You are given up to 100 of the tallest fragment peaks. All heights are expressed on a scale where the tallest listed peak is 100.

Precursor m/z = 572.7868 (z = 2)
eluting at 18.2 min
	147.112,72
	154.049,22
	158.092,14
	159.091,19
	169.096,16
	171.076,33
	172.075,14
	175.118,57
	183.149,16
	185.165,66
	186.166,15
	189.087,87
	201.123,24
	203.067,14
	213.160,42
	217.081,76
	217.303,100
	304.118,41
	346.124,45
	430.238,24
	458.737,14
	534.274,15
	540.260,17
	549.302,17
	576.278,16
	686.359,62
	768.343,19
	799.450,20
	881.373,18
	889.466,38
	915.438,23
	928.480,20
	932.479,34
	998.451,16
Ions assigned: 147.112 (y1), 549.302 (y5), 686.359 (y6), 799.450 (y7), 928.480 (y8), 217.081 (b2), 346.124 (b3), 768.343 (b7), 998.451 (b9), 881.373 (b8-H2O), 189.087 (a2)
Peptide matches:
#1 SEELHATMVK, probability 99%
PTMs: none
Elemental formula: C48H81N13O17S
Calculated monoisotopic mass: 1143.5594 Da
Explained intensity: 40%
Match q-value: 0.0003
Neutral mass: 1143.559 Da
Residues the ladder does not order: S1-E2, A6-T7, M8-V9

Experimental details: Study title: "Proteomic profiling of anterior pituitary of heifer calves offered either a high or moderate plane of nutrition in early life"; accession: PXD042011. The sample is from Bos taurus. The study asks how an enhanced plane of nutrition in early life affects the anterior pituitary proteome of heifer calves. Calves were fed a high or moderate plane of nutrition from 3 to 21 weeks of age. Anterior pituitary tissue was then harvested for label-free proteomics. The sample: material: anterior pituitary; time: 21 weeks of age. Proteins were proteolysed with trypsin. The spectra come from Q Exactive HF, and fragmentation was by HCD.